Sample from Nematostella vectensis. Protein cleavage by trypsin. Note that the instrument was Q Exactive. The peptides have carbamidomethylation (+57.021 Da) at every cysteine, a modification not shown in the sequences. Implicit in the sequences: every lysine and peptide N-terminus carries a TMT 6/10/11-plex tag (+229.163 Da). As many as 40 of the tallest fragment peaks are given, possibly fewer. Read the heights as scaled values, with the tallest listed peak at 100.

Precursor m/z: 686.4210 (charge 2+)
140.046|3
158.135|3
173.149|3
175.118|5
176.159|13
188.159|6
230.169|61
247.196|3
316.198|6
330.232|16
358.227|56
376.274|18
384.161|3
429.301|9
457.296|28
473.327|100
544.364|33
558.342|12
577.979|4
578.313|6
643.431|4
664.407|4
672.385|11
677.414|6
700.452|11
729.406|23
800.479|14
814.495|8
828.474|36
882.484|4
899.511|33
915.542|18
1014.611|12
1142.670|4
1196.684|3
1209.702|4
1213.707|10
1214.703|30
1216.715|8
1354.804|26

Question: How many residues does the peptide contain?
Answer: Peptide length = 9 residues.

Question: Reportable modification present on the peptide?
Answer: No, there is none to report.

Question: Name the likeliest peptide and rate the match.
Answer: QVTNGVAPK
How sure: firm

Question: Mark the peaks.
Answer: 376.274 is y1 +K; 473.327 is y2 +P; 544.364 is y3 +A; 643.431 is y4 +V; 700.452 is y5 +G; 814.495 is y6 +N; 915.542 is y7 +T; 1014.611 is y8 +V; 358.227 is b1 +Q; 457.296 is b2 +V; 558.342 is b3 +T; 672.385 is b4 +N; 729.406 is b5 +G; 828.474 is b6 +V; 899.511 is b7 +A; 882.484 is b7-17; 330.232 is a1; 429.301 is a2; 800.479 is a6; 677.414 is precursor-18^2+; 230.169 is cleaved tag

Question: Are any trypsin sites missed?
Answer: No, none.

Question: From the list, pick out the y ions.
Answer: y1, y2, y3, y4, y5, y6, y7 and y8.

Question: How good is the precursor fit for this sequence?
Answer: The expected m/z is 686.4216, making the error -0.9 ppm.